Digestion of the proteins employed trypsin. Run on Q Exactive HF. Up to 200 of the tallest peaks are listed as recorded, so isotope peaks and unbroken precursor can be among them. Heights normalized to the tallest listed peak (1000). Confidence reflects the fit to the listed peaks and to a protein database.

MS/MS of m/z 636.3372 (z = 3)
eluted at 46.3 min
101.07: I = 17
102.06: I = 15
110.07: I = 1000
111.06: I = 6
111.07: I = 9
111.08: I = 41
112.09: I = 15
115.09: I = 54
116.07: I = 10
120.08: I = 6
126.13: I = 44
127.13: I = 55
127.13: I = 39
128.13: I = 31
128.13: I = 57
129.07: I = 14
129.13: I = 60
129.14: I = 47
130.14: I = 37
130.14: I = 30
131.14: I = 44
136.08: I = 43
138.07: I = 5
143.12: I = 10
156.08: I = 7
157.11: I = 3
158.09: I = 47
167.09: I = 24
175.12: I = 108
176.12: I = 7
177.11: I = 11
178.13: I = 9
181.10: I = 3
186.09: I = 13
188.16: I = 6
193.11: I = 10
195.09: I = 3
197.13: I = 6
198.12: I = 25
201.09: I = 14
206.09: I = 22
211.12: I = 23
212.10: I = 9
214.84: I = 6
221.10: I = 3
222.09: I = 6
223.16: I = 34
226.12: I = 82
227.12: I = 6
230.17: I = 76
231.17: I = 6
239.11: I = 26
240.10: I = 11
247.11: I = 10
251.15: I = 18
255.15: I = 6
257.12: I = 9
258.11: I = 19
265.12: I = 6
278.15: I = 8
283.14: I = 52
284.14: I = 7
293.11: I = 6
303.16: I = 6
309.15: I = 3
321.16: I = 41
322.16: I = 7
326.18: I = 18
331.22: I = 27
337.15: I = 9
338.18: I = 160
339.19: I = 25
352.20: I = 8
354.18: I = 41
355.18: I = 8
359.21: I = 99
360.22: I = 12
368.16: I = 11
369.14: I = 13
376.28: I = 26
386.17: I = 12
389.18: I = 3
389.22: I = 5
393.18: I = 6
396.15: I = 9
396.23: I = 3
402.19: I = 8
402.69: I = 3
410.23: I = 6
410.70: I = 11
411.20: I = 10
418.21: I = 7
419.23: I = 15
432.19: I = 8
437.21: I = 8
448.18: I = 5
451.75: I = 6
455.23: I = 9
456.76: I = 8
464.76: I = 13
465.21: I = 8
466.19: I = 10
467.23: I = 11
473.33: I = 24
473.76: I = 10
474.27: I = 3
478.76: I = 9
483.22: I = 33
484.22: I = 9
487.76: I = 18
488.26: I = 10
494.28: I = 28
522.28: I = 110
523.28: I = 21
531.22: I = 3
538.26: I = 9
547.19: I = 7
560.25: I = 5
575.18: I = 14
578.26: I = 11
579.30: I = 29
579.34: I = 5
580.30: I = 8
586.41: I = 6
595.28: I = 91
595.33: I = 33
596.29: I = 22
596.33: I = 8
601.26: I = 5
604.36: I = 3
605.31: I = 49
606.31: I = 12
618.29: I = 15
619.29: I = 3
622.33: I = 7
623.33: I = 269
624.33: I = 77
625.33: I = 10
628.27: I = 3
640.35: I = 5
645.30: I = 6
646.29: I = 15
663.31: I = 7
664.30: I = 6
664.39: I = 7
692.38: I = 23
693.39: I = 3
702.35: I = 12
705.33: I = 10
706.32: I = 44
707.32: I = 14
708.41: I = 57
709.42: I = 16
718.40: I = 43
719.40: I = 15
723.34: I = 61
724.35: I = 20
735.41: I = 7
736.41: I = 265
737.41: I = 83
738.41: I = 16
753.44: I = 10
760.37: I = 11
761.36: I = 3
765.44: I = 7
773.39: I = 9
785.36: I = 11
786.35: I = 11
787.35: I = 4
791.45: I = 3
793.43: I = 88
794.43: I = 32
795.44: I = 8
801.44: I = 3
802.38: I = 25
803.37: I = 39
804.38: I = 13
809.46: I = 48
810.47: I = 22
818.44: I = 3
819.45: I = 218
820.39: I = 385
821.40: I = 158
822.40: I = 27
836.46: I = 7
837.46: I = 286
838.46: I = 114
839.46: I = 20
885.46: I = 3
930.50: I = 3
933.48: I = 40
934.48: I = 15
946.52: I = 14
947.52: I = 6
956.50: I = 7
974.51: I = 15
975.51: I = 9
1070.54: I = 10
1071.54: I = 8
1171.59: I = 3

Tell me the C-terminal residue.
It is arginine (R).

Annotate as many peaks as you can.
101.07 [immonium Q], 102.06 [immonium E], 110.07 [immonium H], 111.08 [immonium H iso1], 112.09 [immonium R-NH3], 126.13 [reporter], 127.13 [reporter], 127.13 [reporter], 128.13 [reporter], 128.13 [reporter], 129.07 [internal GA], 129.13 [reporter], 129.14 [reporter], 130.14 [reporter], 130.14 [reporter], 131.14 [reporter], 136.08 [immonium Y], 157.11 [y1-H2O], 158.09 [y1-NH3], 175.12 [y1], 176.12 [y1 iso1], 186.09 [internal QG], 198.12 [internal PQ-CO], 201.09 [internal AE], 211.12 [internal TH-CO], 221.10 [internal TH-H2O], 223.16 [internal HL-CO], 226.12 [internal PQ], 227.12 [internal PQ iso1], 230.17 [intact tag], 231.17 [intact tag iso1], 239.11 [internal TH], 240.10 [internal GAE-H2O], 247.11 [internal YT-H2O], 251.15 [internal HL], 257.12 [internal QGA], 258.11 [internal GAE], 265.12 [internal YT], 283.14 [internal PQG], 284.14 [internal PQG iso1], 293.11 [internal EY], 321.16 [y2-NH3], 322.16 [y2-NH3 iso1], 331.22 [a1], 338.18 [y2], 339.19 [y2 iso1], 352.20 [internal LTH], 354.18 [internal PQGA], 355.18 [internal PQGA iso1], 359.21 [b1], 360.22 [b1 iso1], 386.17 [internal QGAE], 396.23 [internal LPQG], 402.19 [y7-NH3^2+], 402.69 [y7-NH3^2+ iso1], 410.70 [y7^2+], 411.20 [y7^2+ iso1], 467.23 [y3], 478.76 [b6-H2O^2+], 483.22 [internal PQGAE], 484.22 [internal PQGAE iso1], 487.76 [b6^2+], 488.26 [b6^2+ iso1], 494.28 [a2], 522.28 [b2], 523.28 [b2 iso1], 538.26 [y4], 578.26 [y5-NH3], 595.28 [y5], 595.33 [a3], 596.29 [y5 iso1], 596.33 [a3 iso1], 605.31 [b3-H2O], 606.31 [b3-H2O iso1], 623.33 [b3], 624.33 [b3 iso1], 625.33 [b3 iso2], 646.29 [internal PQGAEY], 705.33 [y6-H2O], 706.32 [y6-NH3], 707.32 [y6-NH3 iso1], 708.41 [a4], 709.42 [a4 iso1], 718.40 [b4-H2O], 719.40 [b4-H2O iso1], 723.34 [y6], 724.35 [y6 iso1], 736.41 [b4], 737.41 [b4 iso1], 738.41 [b4 iso2], 802.38 [y7-H2O], 803.37 [y7-NH3], 804.38 [y7-NH3 iso1], 809.46 [a5], 810.47 [a5 iso1], 819.45 [b5-H2O], 820.39 [y7], 821.40 [y7 iso1], 822.40 [y7 iso2], 837.46 [b5], 838.46 [b5 iso1], 839.46 [b5 iso2], 933.48 [y8], 934.48 [y8 iso1], 946.52 [a6], 947.52 [a6 iso1], 956.50 [b6-H2O], 974.51 [b6], 975.51 [b6 iso1], 1070.54 [y9], 1071.54 [y9 iso1], 1171.59 [y10]

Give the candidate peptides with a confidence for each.
- (tmt)-EYTLTHLPQGAEYR (very high)

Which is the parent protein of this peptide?
Titin (Ttn, A2ASS6), residues 31880 to 31893.

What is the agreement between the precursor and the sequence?
The error is +5.8 ppm, given a calculated m/z of 636.3335.